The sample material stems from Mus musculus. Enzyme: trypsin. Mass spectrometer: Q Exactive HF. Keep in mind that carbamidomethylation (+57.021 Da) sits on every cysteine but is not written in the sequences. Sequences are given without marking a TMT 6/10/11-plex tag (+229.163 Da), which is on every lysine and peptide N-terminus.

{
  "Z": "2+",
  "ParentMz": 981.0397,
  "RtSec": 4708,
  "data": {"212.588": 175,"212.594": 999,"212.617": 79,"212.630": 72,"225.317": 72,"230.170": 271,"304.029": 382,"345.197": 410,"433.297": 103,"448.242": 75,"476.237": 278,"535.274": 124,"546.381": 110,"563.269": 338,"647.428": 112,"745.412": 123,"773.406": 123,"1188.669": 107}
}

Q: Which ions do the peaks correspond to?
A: 433.30 -> y2+ +GK; 546.38 -> y3+ +L; 647.43 -> y4+ +T; 1188.67 -> y9+; 345.20 -> b1+ +D; 476.24 -> b2+ +M; 563.27 -> b3+ +S; 773.41 -> b5+ +PL; 448.24 -> a2+; 535.27 -> a3+; 745.41 -> a5+; 230.17 -> whole tag

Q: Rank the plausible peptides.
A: {"DMSPLPESEVTLGK": 0.99}

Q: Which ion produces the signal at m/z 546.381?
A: It is y3+ at m/z 546.381: the last 3 residues (LGK), charge 1+.